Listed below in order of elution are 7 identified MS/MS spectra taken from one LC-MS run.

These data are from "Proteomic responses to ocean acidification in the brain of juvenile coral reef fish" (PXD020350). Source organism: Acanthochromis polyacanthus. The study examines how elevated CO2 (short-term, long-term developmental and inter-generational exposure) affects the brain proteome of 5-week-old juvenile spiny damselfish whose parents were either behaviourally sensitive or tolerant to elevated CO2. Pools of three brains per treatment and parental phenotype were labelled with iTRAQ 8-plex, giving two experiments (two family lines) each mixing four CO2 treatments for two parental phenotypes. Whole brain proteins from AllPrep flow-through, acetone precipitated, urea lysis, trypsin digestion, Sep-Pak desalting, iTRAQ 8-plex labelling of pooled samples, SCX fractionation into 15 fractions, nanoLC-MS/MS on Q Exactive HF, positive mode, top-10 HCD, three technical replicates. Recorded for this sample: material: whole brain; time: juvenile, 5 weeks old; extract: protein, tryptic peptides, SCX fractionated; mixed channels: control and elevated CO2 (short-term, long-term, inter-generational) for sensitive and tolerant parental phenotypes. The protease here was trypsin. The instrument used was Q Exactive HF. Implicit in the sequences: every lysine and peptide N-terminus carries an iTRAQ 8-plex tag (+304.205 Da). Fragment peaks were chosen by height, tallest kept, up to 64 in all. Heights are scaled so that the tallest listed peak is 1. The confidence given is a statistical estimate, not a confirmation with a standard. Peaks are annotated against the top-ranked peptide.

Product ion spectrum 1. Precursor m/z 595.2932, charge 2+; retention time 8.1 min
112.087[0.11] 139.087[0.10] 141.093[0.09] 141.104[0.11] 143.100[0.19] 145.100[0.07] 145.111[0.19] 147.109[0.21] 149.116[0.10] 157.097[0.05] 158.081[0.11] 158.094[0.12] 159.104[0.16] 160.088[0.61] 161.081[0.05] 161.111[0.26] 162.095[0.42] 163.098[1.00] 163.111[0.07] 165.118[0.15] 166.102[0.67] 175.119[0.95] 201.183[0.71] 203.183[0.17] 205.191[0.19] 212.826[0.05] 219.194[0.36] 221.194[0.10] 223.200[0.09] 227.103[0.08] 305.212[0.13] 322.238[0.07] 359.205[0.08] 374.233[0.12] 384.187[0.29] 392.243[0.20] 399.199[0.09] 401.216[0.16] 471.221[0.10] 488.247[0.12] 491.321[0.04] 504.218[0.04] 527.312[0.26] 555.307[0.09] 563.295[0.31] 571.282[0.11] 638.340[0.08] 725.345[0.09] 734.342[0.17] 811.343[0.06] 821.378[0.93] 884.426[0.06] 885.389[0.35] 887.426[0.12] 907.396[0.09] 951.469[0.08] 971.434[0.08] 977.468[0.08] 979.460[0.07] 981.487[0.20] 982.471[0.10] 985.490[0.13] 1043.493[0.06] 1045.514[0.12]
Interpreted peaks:
112.087 → immonium R-NH3
158.094 → y1-NH3
175.119 → y1
305.212 → cleaved tag
384.187 → y3-NH3
392.243 → b1
401.216 → y3
471.221 → y4-NH3
488.247 → y4
527.312 → a2
555.307 → b2
563.295 → p-CH4SO++
571.282 → y5-CH4SO
734.342 → y6-CH4SO
951.469 → b6-CH4SO
Shortlist:
1) SYM[+15.9949]SPER (prob. 0.99)
Chemical formula: C43[13C]7H80N13[15N]O17S
Neutral mass: 1188.572 Da

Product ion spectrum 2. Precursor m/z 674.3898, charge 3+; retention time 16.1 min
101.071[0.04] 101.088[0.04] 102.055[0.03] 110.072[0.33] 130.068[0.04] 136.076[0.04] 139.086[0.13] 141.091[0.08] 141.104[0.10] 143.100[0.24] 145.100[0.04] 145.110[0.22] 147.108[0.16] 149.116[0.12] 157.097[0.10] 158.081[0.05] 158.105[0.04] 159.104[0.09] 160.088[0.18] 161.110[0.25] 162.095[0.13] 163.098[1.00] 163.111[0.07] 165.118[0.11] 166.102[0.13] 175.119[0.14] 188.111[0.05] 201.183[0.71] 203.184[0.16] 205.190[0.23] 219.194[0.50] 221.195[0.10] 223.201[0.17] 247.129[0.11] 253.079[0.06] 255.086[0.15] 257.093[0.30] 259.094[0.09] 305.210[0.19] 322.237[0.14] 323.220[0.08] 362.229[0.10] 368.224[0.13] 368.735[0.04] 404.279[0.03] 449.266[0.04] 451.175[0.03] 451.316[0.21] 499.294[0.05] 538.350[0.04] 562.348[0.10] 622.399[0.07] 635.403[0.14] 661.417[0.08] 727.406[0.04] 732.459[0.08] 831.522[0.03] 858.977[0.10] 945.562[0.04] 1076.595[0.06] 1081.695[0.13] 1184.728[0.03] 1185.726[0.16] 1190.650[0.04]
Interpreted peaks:
101.071 → immonium Q
102.055 → immonium E
305.210 → cleaved tag
362.229 → b1
368.735 → y3++
449.266 → b2
451.316 → y1
562.348 → b3
661.417 → b4
732.459 → b5
831.522 → b6
945.562 → b7
1076.595 → y6
1190.650 → y7
Shortlist:
1) GSLVAVNPQDREK (prob. 0.90)
Chemical formula: C73[13C]14H149N25[15N]2O27
Neutral mass: 2020.148 Da

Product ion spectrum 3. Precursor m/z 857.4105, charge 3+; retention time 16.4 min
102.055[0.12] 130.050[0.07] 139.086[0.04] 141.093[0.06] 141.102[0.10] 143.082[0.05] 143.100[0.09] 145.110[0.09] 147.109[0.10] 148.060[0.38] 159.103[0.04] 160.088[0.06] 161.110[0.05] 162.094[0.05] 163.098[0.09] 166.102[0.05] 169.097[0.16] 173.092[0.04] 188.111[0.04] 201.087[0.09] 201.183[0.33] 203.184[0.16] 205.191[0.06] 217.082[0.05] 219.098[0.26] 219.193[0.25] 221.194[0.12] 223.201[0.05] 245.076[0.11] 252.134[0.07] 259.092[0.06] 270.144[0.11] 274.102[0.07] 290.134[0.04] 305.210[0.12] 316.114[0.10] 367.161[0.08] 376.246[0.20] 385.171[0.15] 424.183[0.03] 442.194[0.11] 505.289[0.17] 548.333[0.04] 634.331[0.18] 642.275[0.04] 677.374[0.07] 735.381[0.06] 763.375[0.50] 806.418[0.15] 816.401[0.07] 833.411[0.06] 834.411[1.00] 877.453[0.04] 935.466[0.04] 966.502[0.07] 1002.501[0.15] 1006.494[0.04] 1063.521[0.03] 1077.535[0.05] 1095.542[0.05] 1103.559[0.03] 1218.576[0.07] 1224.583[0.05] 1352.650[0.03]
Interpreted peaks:
102.055 → immonium E
130.050 → y1-H2O
141.102 → int(AP-CO)
143.082 → int(AA)
148.060 → y1
169.097 → int(AP)
173.092 → int(AT)
201.087 → y2-H2O
217.082 → int(TD)
219.098 → y2
245.076 → int(DE)
252.134 → int(PAT-H2O)
259.092 → int(EE)
270.144 → int(PAT)
274.102 → int(TDG)
290.134 → y3
305.210 → cleaved tag
316.114 → int(DEA)
376.246 → b1
385.171 → int(PATD)
442.194 → int(PATDG)
505.289 → b2
548.333 → int(KD)
634.331 → b3
677.374 → int(EKD)
735.381 → a4
763.375 → b4
806.418 → a5
816.401 → b5-H2O
834.411 → b5
966.502 → y6
1002.501 → b7
1077.535 → y7-H2O
1095.542 → y7
1103.559 → b8
1218.576 → b9
1224.583 → y8
1352.650 → y10
Shortlist:
1) AEEEAPATDGAEEKDEAAE (prob. 0.99)
Chemical formula: C92[13C]14H168N26[15N]2O45
From protein: High mobility group nucleosome binding domain 1b (A0A3Q1EB41)
Position in protein: 52-70
Neutral mass: 2569.210 Da

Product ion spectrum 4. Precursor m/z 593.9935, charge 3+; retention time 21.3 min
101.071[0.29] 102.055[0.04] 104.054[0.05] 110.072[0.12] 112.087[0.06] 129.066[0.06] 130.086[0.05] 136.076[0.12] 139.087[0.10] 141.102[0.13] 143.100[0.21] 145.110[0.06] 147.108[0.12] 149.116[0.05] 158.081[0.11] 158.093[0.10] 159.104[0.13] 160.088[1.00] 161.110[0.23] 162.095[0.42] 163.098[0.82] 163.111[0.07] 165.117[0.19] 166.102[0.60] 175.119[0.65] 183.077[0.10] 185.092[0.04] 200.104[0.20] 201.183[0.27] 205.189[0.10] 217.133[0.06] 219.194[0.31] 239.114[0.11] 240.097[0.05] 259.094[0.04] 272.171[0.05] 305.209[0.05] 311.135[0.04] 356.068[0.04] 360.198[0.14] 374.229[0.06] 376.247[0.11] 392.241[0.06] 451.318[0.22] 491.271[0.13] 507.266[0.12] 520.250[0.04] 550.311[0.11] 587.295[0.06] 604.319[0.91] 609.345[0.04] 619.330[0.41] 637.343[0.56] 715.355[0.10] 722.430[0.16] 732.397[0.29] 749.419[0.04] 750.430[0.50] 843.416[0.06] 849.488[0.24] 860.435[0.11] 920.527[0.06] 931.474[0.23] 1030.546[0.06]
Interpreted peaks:
101.071 → immonium Q
112.087 → immonium R-NH3
158.093 → y1-NH3
175.119 → y1
360.198 → y4
392.241 → b1
507.266 → y5
550.311 → b3
587.295 → y6-NH3
604.319 → y6
609.345 → a4
619.330 → b4-H2O
637.343 → b4
715.355 → y7-NH3
722.430 → a5
750.430 → b5
843.416 → y8-NH3
849.488 → b6
860.435 → y8
920.527 → b7
931.474 → y9
1030.546 → y10
Shortlist:
1) STGSIVAQQPFGGAR (prob. 0.99)
Chemical formula: C70[13C]7H126N23[15N]O24
Neutral mass: 1778.959 Da

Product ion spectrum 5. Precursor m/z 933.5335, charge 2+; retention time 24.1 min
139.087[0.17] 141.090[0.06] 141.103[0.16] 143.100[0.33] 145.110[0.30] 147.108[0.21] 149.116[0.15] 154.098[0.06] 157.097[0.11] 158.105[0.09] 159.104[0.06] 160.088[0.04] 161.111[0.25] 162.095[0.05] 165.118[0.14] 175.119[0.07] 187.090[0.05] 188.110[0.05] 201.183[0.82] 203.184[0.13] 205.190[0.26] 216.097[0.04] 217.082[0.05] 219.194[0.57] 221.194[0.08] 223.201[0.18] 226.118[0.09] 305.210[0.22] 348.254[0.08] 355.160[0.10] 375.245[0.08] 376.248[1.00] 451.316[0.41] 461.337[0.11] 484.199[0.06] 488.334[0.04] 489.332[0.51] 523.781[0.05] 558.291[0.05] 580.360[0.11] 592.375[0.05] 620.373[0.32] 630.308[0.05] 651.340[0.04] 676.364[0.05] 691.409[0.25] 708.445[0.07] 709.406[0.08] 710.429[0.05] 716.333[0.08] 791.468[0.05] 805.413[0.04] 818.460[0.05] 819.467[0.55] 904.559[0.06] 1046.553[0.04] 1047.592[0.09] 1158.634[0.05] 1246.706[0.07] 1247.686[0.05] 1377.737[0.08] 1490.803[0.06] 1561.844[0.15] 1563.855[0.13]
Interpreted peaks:
305.210 → cleaved tag
348.254 → a1
355.160 → int(PQE)
376.248 → b1
451.316 → y1
461.337 → a2
484.199 → int(PQEE)
489.332 → b2
580.360 → y2
592.375 → a3
620.373 → b3
691.409 → b4
709.406 → y3
791.468 → a5
819.467 → b5
1047.592 → y6
1158.634 → y7-NH3
1246.706 → y8
1377.737 → y9
1490.803 → y10
Shortlist:
1) AIMAQLPQEEK (prob. 0.99)
Chemical formula: C68[13C]14H140N20[15N]2O24S
From protein: Catenin alpha-2 (A0A3Q1G0M8)
Position in protein: 670-680
Neutral mass: 1865.052 Da

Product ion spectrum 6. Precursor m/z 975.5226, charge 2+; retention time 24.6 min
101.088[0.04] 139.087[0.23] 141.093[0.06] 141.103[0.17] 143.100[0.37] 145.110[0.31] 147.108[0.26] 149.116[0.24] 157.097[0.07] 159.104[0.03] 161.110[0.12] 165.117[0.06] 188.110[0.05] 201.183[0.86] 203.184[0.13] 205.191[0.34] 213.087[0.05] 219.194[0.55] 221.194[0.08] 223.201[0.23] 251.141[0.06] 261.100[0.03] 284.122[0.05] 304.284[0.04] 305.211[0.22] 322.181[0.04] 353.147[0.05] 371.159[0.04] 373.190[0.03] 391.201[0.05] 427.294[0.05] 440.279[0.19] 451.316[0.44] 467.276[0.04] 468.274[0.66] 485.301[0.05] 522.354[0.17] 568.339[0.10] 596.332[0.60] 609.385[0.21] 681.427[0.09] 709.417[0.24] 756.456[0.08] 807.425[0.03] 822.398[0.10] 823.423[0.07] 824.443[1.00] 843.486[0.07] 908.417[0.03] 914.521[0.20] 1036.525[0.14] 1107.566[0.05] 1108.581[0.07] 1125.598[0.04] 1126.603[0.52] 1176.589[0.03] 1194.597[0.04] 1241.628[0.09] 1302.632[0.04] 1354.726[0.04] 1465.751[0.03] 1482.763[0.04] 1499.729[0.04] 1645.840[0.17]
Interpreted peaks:
213.087 → int(DP)
284.122 → int(PDA)
305.211 → cleaved tag
440.279 → a1
451.316 → y1
468.274 → b1
522.354 → y2
568.339 → a2
596.332 → b2
609.385 → y3
681.427 → a3
709.417 → b3
756.456 → y4
807.425 → b4-NH3
824.443 → b4
843.486 → y5
914.521 → y6
1036.525 → b6
1107.566 → b7
1126.603 → y8
1176.589 → b8-H2O
1194.597 → b8
1241.628 → y9
1465.751 → y11-NH3
1482.763 → y11
1499.729 → b11
Shortlist:
1) YQIDPDASFSAK (prob. 0.99)
Chemical formula: C74[13C]14H136N20[15N]2O27
From protein: Non-selective voltage-gated ion channel VDAC1 (A0A3Q1FGM4)
Position in protein: 225-236
Neutral mass: 1949.031 Da

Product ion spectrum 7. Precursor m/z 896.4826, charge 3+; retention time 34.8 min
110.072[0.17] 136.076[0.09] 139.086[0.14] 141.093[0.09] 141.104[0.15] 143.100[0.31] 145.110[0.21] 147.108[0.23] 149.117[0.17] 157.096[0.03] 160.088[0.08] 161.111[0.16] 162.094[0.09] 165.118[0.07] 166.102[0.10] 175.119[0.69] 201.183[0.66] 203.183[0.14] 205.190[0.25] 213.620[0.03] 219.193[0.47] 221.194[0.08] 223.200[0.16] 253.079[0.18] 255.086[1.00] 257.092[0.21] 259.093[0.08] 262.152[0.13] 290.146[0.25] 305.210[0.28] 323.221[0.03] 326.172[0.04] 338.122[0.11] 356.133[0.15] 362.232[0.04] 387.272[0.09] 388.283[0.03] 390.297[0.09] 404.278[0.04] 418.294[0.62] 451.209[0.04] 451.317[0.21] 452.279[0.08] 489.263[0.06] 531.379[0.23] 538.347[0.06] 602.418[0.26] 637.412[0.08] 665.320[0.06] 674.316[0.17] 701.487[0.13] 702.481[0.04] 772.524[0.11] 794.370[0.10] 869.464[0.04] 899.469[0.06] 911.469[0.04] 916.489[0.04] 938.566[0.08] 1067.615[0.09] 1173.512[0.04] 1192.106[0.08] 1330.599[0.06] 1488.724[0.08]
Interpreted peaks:
175.119 → y1
290.146 → y2
305.210 → cleaved tag
326.172 → int(PLD)
390.297 → a1
418.294 → b1
531.379 → b2
602.418 → b3
665.320 → y5
674.316 → y11++
701.487 → b4
772.524 → b5
794.370 → y6
1330.599 → y11-NH3
Shortlist:
1) LLAVAATAPLDAPNRDEVFEDR (prob. 0.90)
Chemical formula: C111[13C]7H191N32[15N]O38
Neutral mass: 2686.426 Da